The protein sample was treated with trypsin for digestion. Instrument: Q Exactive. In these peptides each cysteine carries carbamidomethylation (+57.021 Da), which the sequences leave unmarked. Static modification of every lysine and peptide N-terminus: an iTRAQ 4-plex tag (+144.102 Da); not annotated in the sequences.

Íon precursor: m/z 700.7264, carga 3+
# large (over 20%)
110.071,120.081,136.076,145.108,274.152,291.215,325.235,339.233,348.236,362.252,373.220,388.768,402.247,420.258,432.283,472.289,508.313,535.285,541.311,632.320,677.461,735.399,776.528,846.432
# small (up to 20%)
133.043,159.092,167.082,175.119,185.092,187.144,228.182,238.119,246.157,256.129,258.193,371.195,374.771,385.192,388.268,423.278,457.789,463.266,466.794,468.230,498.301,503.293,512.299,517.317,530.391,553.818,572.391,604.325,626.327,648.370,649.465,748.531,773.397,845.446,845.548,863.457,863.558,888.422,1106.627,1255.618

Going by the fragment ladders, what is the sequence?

At charge 3+, a precursor m/z of 700.7264 gives a neutral mass of 2099.157 Da.

From the C-terminus, the y series, with water plus one proton (19.018) as its origin:
y1 291.215: +272.197 = K(+144.10)
y2 420.258: +129.043 = E
y3 535.285: +115.027 = D
y4 648.370: +113.085 = L/I
y5 735.399: +87.029 = S
y6 863.457: +128.058 = Q
MH+ exceeds the last y ion by 1236.71, corresponding to a gap (residues unknown)

b ions read from the N-terminal end; the starting point is a proton (1.007):
b2 530.391: +529.384 = perhaps K(+144.10) + L/I, after taking off the terminal +144.10 (order unknown)
b3 677.461: +147.070 = F
b4 776.528: +99.067 = V
b5 863.558: +87.030 = S

Across the two ladders, b 863.558 to the complement of y 863.457: 374.16 = a gap (residues unknown)

The steps fix [529.384]FVS[374.16]QSLDEK, where a mass stands for residues that they leave open. Leu and Ile weigh the same, so both are written L.

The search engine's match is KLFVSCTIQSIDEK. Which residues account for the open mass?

The gap of 529.384 is [iTRAQ4plex]-K[iTRAQ4plex]L, calculated 529.383.
The gap of 374.16 is C[Carbamidomethyl]TI, calculated 374.162.
Total: 2099.166 Da calculated, 2099.157 Da from the precursor.

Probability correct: 0.98
Matched peaks: {"120.081": "immonium F", "133.043": "immonium C(cam)", "145.108": "cleaved tag", "291.215": "y1", "339.233": "b3++", "388.768": "b4++", "402.247": "y2-H2O", "420.258": "y2", "423.278": "b5-H2O++", "432.283": "b5++", "503.293": "b6-H2O++", "512.299": "b6++", "530.391": "b2", "535.285": "y3", "553.818": "b7-H2O++", "648.370": "y4", "649.465": "a3", "677.461": "b3", "735.399": "y5", "748.531": "a4", "776.528": "b4", "845.446": "y6-H2O", "845.548": "b5-H2O", "846.432": "y6-NH3", "863.457": "y6", "863.558": "b5", "1106.627": "b7-H2O"}